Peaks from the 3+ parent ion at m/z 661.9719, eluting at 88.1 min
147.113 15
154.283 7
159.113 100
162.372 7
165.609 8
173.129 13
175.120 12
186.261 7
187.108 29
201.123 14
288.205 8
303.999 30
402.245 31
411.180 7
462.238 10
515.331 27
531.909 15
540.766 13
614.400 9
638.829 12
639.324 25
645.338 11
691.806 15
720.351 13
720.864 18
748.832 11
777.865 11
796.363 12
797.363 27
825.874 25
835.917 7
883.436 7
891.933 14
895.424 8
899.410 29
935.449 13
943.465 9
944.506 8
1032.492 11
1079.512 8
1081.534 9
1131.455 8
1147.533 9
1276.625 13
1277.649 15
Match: SVFGPWYDHVNGYWEK (very high, 99%)
Modified residues: none
Molecular formula: C96H122N22O25
Calculated monoisotopic mass: 1982.8951 Da
Mass error: -0.6 ppm
Bond coverage: 10 of 15
Taxon: Danio rerio
Measured neutral mass: 1982.894 Da
Annotated peaks:
* 159.113 = a2
* 187.108 = b2
* 899.410 = y14 2+
* 797.363 = y12 2+
* 825.874 = y13 2+
* 147.113 = y1
* 796.363 = y6
* 1032.492 = y8
* 748.832 = y11 2+
* 462.238 = y3
* 1147.533 = y9
* 895.424 = y7

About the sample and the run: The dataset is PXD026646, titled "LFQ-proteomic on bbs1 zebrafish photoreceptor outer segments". The sample was prepared from Danio rerio. Conditions of this sample: material: photoreceptor outer segments (retina); genotype: bbs1 knockout; time: adult, 5 months; extract: sucrose gradient enriched outer segments. Proteins were proteolysed with trypsin. The peptide ions were fragmented by HCD; the mass spectrometer was Q Exactive HF.